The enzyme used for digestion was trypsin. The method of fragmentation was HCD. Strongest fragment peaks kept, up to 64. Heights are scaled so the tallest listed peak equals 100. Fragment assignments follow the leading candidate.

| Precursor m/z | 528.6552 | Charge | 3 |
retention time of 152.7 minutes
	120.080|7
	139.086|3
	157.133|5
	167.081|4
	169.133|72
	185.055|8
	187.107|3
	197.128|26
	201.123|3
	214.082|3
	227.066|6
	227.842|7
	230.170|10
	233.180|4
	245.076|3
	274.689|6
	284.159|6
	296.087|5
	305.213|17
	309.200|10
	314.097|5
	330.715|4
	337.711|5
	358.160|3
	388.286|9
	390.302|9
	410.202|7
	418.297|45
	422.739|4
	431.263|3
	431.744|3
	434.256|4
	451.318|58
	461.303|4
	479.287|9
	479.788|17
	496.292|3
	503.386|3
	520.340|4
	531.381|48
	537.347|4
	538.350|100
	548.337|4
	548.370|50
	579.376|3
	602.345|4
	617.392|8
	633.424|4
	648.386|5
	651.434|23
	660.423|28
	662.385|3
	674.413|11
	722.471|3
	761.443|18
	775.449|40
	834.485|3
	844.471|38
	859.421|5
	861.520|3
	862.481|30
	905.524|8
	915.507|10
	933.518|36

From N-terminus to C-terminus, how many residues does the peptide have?
9 residues long.

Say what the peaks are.
y2 538.350, y1 451.318, b2 531.381, b1 418.297, b4 775.449, b5-H2O 844.471, b6 933.518, b5 862.481, b3 660.423, y3 651.434, tag ion 305.213, b6-H2O 915.507, a1 390.302, a6 905.524, ED-H2O internal 227.066, y3-H2O 633.424, y2-H2O 520.340, a5 834.485, y4 722.471, a2 503.386, ED internal 245.076, LS internal 201.123, LED internal 358.160

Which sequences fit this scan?
[+304.2071]-LLEDSALSK[+304.2071] (99%)

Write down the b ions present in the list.
b1, b2, b3, b4, b5 and b6.

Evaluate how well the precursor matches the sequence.
Computed m/z 528.6548, giving +0.7 ppm error.